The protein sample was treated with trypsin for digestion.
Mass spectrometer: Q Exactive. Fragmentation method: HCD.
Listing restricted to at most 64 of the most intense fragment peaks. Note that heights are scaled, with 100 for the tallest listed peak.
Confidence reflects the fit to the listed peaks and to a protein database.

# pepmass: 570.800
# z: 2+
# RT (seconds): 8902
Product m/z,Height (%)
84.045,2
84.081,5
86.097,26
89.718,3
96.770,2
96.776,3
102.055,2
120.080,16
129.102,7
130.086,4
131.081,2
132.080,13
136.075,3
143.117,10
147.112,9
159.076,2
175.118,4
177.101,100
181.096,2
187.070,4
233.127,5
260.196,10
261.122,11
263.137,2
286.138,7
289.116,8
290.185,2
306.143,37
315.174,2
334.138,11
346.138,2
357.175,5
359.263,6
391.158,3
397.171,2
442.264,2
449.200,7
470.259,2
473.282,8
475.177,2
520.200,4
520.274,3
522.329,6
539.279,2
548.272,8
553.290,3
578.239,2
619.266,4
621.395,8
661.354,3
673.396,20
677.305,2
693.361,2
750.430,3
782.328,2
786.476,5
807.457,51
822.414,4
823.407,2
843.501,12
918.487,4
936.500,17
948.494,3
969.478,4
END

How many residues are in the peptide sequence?
The peptide is 9 residues long.

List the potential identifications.
[Carbamidomethyl]-FEGEVYVLK (confidence 85%) / another sequence or form (confidence 15%)

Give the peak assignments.
84.05 -> imm E-H2O, 84.08 -> imm K-NH3, 86.10 -> imm L/I, 102.06 -> imm E, 120.08 -> imm F, 129.10 -> y1-H2O, 130.09 -> y1-NH3, 136.08 -> imm Y, 147.11 -> y1, 159.08 -> internal EG-CO, 177.10 -> a1, 187.07 -> internal EG, 260.20 -> y2, 263.14 -> internal VY, 286.14 -> internal GEV, 306.14 -> a2, 334.14 -> b2, 359.26 -> y3, 391.16 -> b3, 449.20 -> internal GEVY, 520.20 -> b4, 522.33 -> y4, 619.27 -> b5, 621.40 -> y5, 750.43 -> y6, 782.33 -> b6, 807.46 -> y7, 918.49 -> y8-H2O, 936.50 -> y8

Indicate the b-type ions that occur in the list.
b2, b3, b4, b5 and b6.

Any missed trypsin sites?
Missed sites: 0.

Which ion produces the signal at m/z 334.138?
The m/z 334.138 peak is b2, meaning the first 2 residues (FE), charge 1+.